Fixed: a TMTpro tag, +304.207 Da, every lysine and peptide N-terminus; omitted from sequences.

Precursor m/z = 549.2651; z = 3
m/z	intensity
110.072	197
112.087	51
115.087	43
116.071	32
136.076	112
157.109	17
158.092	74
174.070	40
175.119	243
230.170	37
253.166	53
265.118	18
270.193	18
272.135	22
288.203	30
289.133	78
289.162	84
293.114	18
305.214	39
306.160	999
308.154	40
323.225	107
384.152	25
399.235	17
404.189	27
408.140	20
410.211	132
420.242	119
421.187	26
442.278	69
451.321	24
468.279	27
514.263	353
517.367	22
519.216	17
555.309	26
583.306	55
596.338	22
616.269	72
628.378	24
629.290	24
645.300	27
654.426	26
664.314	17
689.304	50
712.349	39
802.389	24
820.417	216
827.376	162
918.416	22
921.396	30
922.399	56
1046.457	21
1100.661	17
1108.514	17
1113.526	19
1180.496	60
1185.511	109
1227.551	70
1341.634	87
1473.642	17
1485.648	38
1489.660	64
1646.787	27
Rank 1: DYEDLREDMR (prob. 0.99)
Chemical formula: C62[13C]7H109N17[15N]2O25S
Precursor error: -0.2 ppm
Protein: Laminin subunit gamma-1 (LAMC1, P11047)
Species: Homo sapiens
Residues the ladder does not order: L5-E7
Peak annotations: immonium R-NH3 (112.087), immonium Y (136.076), y1-H2O (157.109), y1-NH3 (158.092), y1 (175.119), internal-YE-CO (265.118), internal-LR (270.193), y2-NH3 (289.133), internal-YE (293.114), whole tag (305.214), y2 (306.160), internal-LRE (399.235), internal-YED (408.140), y6++ (410.211), b1 (420.242), y3 (421.187), internal-EDLR (514.263), a2 (555.309), b2 (583.306), y5-NH3 (689.304), b3 (712.349), y6-NH3 (802.389), b4 (827.376), y8-NH3 (1046.457)

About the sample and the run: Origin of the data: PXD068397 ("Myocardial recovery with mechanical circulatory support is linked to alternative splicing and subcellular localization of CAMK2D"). Derived from Homo sapiens. The proteins had been digested by trypsin. Tandem mass spectra were obtained on Q Exactive HF-X. Where isotope peaks gave a fragment's charge, it was converted to its singly charged m/z.